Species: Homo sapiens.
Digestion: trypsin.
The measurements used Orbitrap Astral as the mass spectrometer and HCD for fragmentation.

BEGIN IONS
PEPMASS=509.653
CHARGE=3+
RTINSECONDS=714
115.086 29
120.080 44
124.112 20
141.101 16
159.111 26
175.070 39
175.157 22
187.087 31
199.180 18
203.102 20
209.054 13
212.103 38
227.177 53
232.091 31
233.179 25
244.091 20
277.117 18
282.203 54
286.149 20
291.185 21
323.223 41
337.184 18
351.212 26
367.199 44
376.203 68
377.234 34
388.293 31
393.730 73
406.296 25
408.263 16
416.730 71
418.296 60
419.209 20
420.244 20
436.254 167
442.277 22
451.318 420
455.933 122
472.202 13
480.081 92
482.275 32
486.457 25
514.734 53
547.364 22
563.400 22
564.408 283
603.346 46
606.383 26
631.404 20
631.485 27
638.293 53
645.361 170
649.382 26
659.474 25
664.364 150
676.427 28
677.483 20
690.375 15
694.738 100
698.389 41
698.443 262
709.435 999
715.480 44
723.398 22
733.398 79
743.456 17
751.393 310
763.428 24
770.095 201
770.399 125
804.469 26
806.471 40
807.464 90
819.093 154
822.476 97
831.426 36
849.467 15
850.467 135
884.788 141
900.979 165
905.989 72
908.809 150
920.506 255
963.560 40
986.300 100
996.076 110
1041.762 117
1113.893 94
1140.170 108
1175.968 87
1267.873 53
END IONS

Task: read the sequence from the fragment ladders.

The precursor appears at m/z 509.653 with charge 3+; its neutral mass is 1525.937 Da.

We read the y series from the C-terminus, starting from water plus a proton (19.018):
y1 451.318: +432.300 = K(+304.21)
y2 564.408: +113.090 = L/I
y3 677.483: +113.075 = L/I
Taking the last y ion from MH+ leaves 849.46 = an unread stretch

Here is the b series, read from the N-terminus and starting from a proton (1.007):
b1 436.254: +435.247 = M with the terminal +304.21
b3 664.364: +228.110 = a gap that could be D + L/I, or E + V, or M + P
b4 751.393: +87.029 = S
b5 850.467: +99.074 = V
b6 963.560: +113.093 = L/I
From the last b ion to the whole peptide (MH+ - H2O): 545.37 = a gap that could be K(+304.21) + L/I

That gives [TMTpro]-M[228.110 Da]SVLLK[TMTpro]; these steps do not settle the rest. L = Leu or Ile.

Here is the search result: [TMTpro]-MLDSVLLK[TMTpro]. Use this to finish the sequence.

228.110 = LD (calculated 228.111)
Whole peptide: calculated 1525.940 Da, measured 1525.937.

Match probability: 99%
Explained peaks:
y1 451.318
b4 751.393
y2 564.408
b1 436.254
b3 664.364
b5 850.467
a5 822.476
b4-18 733.398
b6 963.560
y3-18 659.474
a4 723.398
y3 677.483
a1 408.263